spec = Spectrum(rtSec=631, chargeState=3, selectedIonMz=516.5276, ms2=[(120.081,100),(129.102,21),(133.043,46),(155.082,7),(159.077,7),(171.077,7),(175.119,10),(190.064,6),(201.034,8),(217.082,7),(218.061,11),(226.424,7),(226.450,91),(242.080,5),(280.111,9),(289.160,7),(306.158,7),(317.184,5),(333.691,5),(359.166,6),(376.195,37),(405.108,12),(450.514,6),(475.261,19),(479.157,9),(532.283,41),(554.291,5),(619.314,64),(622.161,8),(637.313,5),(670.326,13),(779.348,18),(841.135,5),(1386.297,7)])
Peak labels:
120.081,imm. F
133.043,imm. C(cam)
175.119,y1
190.064,a2
218.061,b2
289.160,y2
359.166,y3-NH3
376.195,y3
405.108,internal C[+57.0215]DE
475.261,y4
532.283,y5
619.314,y6
622.161,b5
779.348,y7
Ranking:
- GC[+57.0215]DEC[+57.0215]FC[+57.0215]SGVSNR (secure)
Modifications: carbamidomethylation on C2, carbamidomethylation on C5 and carbamidomethylation on C7
Elemental formula: C58H90N20O24S3
Bonds covered: 9 of 12
From protein: Laminin subunit alpha-2 (LAMA2, P24043)
Residues: 514-526
Organism: Homo sapiens
Measured neutral mass: 1546.561 Da
Order not fixed by the main ion series: G1-C2, D3-C5

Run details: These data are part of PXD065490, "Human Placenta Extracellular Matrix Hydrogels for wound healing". Sample organism: Homo sapiens. For digestion, trypsin was used. Data were collected on Orbitrap Exploris 480.